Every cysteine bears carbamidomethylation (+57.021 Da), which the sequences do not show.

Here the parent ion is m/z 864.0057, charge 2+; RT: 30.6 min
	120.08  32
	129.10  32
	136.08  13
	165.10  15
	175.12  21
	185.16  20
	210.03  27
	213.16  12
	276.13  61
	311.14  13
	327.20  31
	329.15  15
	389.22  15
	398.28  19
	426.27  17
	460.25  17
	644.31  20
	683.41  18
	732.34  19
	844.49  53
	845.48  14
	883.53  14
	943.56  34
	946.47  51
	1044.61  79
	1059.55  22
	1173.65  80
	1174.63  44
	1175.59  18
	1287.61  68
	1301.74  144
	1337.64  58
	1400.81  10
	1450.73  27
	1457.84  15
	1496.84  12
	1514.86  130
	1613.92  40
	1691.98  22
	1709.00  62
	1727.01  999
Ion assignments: no ion series assigned
Rank 1: no reliable match
Measured neutral mass: 1725.997 Da

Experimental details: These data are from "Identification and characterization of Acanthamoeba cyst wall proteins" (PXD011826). This one is from Acanthamoeba castellanii str. Neff. Sample conditions: strain: Neff; material: purified mature cyst walls. Proteins were cut into peptides with trypsin.